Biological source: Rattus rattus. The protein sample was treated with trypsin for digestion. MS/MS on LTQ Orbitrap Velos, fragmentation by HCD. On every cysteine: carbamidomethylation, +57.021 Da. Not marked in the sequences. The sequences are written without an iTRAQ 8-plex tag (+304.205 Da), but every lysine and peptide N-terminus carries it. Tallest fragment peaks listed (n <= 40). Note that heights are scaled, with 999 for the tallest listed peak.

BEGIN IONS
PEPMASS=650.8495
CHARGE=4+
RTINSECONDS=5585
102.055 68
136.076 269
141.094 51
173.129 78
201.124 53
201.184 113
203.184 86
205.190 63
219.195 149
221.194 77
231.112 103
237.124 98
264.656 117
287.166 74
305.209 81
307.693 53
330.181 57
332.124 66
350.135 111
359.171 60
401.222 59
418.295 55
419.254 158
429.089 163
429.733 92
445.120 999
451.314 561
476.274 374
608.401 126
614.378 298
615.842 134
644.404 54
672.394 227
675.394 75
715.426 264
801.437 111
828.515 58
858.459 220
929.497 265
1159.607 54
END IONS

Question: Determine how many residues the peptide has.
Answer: Peptide length = 18 residues.

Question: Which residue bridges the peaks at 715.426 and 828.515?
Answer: A residue mass of 113.084, that of leucine or isoleucine (L/I), matches the observed gap of 113.089.

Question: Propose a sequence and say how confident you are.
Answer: NGPVEGAFTVFSDFLTYK - 99%

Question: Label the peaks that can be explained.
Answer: 102.055 (imm(E)) | 136.076 (imm(Y)) | 173.129 (TV-28 internal) | 201.124 (TV internal) | 305.209 (cleaved tag) | 307.693 (y2^2) | 332.124 (FSD-18 internal) | 350.135 (FSD internal) | 419.254 (b1) | 451.314 (y1) | 476.274 (b2) | 614.378 (y2) | 644.404 (a4) | 672.394 (b4) | 715.426 (y3) | 801.437 (b5) | 828.515 (y4) | 858.459 (b6) | 929.497 (b7) | 1159.607 (b9-18)